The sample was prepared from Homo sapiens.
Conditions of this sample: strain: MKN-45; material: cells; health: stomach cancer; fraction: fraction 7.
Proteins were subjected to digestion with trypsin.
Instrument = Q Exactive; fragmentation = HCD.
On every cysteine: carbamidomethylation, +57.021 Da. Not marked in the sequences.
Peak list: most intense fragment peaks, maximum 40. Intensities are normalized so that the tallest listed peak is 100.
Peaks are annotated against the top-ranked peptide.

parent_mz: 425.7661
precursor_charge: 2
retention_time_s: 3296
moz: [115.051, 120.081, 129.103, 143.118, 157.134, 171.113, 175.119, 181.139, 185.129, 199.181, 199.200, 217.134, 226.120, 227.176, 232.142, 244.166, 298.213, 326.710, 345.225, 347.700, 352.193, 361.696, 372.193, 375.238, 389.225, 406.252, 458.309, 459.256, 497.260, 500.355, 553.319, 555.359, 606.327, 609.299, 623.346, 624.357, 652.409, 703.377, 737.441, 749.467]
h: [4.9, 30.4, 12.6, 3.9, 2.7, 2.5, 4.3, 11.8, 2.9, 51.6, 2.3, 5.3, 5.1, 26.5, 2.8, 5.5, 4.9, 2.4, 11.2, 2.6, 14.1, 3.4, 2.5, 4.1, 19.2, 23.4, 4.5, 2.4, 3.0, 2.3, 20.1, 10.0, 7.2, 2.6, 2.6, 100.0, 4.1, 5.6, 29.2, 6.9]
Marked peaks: {"624.357": "y5", "199.181": "a2", "120.081": "imm(F)", "737.441": "y6", "227.176": "b2", "406.252": "y3", "553.319": "y4", "389.225": "y3-NH3", "181.139": "y1", "226.120": "internal PQ", "298.213": "b3", "185.129": "internal LA", "157.134": "internal LA-CO"}
Top candidate: ILAFPQR[Label:13C(6)] (very high, 99%)
Elemental formula: C34[13C]6H65N11O9 | Theoretical neutral mass: 849.5168 Da | Share of listed intensity explained: 71% | Bond coverage: 5 of 6 | Order taken from the database: P5-Q6